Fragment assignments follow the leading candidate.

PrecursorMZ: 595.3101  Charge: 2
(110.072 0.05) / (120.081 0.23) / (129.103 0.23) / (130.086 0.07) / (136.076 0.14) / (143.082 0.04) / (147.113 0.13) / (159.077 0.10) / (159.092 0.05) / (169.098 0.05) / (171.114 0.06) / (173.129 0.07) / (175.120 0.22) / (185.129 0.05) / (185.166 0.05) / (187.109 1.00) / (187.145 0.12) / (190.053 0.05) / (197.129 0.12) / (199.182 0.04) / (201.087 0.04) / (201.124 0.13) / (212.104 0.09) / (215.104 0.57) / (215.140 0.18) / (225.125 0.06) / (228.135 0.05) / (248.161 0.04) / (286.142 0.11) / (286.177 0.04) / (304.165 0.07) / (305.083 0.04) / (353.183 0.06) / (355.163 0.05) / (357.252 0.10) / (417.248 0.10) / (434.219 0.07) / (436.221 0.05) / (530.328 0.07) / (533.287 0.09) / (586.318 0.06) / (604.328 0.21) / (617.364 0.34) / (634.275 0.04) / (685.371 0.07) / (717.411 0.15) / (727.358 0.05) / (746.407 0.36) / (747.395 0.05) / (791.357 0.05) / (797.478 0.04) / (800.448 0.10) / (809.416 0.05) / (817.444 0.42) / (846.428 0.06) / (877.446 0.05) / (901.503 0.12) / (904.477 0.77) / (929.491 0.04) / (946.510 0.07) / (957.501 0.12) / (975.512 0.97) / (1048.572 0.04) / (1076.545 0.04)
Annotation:
ion	m/z
y1 +R	175.120
y2 +E	304.165
y3 +L	417.248
y4 +L	530.328
y5 +S	617.364
y6 +E	746.407
y7 +A	817.444
y8 +S	904.477
y9 +A	975.512
b2 +DV	215.104
b3 +A	286.142
y9-H2O	957.501
b4-H2O	355.163
a2	187.109
AS internal	159.077
VA internal	171.114
SL-CO internal	173.129
AE internal	201.087
SL internal	201.124
First choice: DVASAESLLER
Confidence: 0.99
PTMs: none
Precursor error: +5.9 ppm
Explained intensity: 61%
Cleavages seen: 9 of 10
Residues whose order the peaks leave open: D1-V2

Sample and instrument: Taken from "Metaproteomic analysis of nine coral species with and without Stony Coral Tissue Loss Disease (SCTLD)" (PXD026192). The proteins had been digested by trypsin. Which instrument? Orbitrap Fusion Lumos.